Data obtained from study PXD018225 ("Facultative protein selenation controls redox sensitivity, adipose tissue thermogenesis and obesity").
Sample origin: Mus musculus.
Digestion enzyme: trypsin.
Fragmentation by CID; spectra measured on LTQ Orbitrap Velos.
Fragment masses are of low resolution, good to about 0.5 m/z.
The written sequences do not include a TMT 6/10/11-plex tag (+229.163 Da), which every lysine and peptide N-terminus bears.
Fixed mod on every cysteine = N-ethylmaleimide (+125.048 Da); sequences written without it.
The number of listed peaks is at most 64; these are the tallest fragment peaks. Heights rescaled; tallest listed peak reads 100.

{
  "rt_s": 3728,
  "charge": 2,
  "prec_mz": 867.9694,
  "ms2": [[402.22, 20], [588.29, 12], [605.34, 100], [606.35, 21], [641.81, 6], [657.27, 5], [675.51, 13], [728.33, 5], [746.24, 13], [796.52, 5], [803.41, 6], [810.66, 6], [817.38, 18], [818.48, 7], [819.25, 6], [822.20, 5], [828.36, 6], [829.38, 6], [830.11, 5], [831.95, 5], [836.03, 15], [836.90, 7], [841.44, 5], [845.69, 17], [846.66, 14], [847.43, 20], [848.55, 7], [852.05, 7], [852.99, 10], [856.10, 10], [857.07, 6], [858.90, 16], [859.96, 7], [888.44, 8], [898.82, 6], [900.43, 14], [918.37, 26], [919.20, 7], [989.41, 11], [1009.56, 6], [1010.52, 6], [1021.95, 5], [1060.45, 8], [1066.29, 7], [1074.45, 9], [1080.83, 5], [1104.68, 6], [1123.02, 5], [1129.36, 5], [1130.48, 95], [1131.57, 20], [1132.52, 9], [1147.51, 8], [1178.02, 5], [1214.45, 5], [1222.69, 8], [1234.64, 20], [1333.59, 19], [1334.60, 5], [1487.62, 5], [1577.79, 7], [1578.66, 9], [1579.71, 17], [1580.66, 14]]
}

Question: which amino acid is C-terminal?
R, that is, arginine.

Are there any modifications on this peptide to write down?
No.

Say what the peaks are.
[(605.34, "y5"), (817.38, "y7"), (888.44, "y8"), (989.41, "y9"), (1060.45, "y10"), (1147.51, "y11"), (1234.64, "y12"), (1333.59, "y13"), (402.22, "b2"), (588.29, "b4"), (746.24, "b6"), (847.43, "b7"), (918.37, "b8"), (1130.48, "b10"), (657.27, "b5-18"), (728.33, "b6-18"), (829.38, "b7-18"), (900.43, "b8-18"), (858.90, "prec-18^2+"), (606.35, "y5 M+1"), (818.48, "y7 M+1"), (848.55, "b7 M+1"), (919.20, "b8 M+1"), (1131.57, "b10 M+1"), (1334.60, "y13 M+1")]

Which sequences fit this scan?
GDVSSATAPDLGFLR (firm)